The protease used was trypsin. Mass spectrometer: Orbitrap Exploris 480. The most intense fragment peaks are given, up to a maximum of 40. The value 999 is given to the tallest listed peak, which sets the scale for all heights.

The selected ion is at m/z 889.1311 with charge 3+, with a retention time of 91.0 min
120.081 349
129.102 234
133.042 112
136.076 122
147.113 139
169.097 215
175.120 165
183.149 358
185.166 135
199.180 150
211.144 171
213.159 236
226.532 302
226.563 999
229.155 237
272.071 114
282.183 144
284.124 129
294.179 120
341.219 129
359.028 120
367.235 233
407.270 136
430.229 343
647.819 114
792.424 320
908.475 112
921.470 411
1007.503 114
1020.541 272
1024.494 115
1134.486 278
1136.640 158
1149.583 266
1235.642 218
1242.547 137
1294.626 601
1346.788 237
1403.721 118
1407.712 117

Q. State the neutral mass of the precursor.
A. First m/z − 1.00728, then × 3: 2664.371 Da.

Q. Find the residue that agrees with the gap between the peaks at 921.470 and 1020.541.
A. The residue matching the gap of 99.071 is valine (V), residue mass 99.068.

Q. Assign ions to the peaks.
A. 147.113 (y(1) +K); 294.179 (y(2) +F); 407.270 (y(3) +I); 792.424 (y(7)); 921.470 (y(8) +E); 1020.541 (y(9) +V); 1149.583 (y(10) +E); 213.159 (b(2) +LV); 341.219 (b(3) +Q); 1235.642 (b(10)); 1403.721 (b(12) +PA); 129.102 (y(1)-H2O); 185.166 (a(2)); 282.183 (int(PAI)); 284.124 (int(DPA)); 120.081 (imm F); 136.076 (imm Y)

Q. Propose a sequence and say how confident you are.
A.
1. LVQM[+15.9949]YKEVIDPAIEVEGDNVIFK (0.99)

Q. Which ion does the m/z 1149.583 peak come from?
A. The ion y(10) accounts for m/z 1149.583: the last 10 residues (EVEGDNVIFK), charge 1+.

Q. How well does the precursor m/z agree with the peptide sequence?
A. The error is -0.2 ppm relative to the theoretical m/z of 889.1313.